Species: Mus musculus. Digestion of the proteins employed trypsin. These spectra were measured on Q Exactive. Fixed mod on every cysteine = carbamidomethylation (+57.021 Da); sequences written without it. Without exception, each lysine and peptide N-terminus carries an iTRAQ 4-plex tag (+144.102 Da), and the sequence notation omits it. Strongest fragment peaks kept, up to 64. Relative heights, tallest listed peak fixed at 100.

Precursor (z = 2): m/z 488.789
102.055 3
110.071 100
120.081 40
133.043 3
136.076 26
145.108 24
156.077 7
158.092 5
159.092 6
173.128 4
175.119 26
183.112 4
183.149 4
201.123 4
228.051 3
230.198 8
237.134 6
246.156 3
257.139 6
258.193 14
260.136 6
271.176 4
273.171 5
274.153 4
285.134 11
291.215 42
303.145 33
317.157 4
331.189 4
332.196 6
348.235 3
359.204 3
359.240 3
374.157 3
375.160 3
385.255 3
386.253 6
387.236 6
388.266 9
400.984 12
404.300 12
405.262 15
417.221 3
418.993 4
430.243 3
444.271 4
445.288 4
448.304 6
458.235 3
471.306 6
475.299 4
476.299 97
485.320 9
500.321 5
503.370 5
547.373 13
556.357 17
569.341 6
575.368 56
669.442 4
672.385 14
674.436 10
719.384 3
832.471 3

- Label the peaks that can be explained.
  110.07 is imm(H) | 120.08 is imm(F) | 145.11 is intact tag | 230.20 is a1+ | 237.13 is internal-VH | 258.19 is b1+ | 285.13 is y2-H2O+ | 303.15 is y2+ | 405.26 is b2+ | 448.30 is a3+ | 476.30 is b3+ | 547.37 is a4+ | 575.37 is b4+ | 674.44 is b5+ | 719.38 is y6+

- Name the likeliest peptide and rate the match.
    LFAVVHF: probable